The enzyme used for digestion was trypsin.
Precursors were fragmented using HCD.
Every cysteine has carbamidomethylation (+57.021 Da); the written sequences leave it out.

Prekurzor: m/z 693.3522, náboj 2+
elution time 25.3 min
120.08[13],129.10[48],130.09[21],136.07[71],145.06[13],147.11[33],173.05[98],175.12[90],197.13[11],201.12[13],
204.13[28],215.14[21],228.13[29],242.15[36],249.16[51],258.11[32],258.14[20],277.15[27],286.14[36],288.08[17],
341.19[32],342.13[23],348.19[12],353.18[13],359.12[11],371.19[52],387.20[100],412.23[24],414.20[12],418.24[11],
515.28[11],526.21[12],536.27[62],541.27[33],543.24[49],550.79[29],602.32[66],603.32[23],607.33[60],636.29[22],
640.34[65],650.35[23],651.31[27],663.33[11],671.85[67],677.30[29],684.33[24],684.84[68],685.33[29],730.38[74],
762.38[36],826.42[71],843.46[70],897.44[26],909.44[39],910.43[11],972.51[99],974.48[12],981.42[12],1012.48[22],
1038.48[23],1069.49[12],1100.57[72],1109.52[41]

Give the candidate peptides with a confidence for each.
- [Carbamyl]-EIQELQSKPDR 99%

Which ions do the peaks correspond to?
- 145.06: a1
- 173.05: b1
- 175.12: y1
- 242.15: int. IQ
- 258.11: int. QE
- 258.14: a2
- 286.14: b2
- 353.18: int. IQE-H2O
- 371.19: int. IQE
- 387.20: y3
- 414.20: b3
- 526.21: b4-NH3
- 543.24: b4
- 550.79: y9^2
- 602.32: y5
- 607.33: y10^2
- 684.84: precursor-NH3^2
- 730.38: y6
- 843.46: y7
- 972.51: y8
- 1100.57: y9